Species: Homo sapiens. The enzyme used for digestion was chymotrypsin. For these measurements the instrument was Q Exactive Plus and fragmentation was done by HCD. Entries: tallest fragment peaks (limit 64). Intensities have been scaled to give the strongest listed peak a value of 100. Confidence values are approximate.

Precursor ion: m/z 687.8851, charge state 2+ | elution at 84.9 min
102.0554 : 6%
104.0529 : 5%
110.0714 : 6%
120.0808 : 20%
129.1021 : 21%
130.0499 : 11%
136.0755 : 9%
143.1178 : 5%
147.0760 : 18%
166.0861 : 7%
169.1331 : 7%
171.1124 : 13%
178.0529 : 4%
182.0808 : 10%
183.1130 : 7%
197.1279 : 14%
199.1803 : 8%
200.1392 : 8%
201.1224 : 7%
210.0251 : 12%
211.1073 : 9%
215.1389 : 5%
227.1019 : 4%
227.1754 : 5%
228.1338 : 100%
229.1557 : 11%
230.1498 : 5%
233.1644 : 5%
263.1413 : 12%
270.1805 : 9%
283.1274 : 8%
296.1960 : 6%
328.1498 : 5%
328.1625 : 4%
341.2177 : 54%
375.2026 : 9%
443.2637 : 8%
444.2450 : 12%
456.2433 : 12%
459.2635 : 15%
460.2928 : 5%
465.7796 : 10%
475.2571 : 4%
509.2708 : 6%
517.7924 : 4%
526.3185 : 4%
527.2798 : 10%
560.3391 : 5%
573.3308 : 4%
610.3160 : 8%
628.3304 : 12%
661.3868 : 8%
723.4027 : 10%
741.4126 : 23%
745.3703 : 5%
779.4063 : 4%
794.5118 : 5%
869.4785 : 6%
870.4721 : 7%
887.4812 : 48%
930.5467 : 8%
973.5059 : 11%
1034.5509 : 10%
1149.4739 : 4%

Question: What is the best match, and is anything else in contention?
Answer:
1) INLFPETKATIQ - 99%

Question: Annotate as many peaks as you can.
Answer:
228.1338,b2+
341.2177,b3+
887.4812,y8+
120.0808,F immonium
147.0760,y1+
197.1279,int. TI-H2O
456.2433,int. PETK
444.2450,y8++
628.3304,int. PETKAT
130.0499,y1-NH3+
527.2798,int. PETKA
1034.5509,y9+
375.2026,int. NLF
211.1073,b2-NH3+
200.1392,a2+
661.3868,y6+
102.0554,E immonium
869.4785,y8-H2O+
230.1498,int. TK
328.1498,int. PET
560.3391,y5+
215.1389,int. TI
227.1019,int. PE

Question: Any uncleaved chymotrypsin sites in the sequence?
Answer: 1, located after L3.

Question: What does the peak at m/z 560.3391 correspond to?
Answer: It is y5+ at m/z 560.3391: the last 5 residues (KATIQ), charge 1+.

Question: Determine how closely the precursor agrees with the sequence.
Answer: Theoretical m/z = 687.8850, thus error = +0.1 ppm.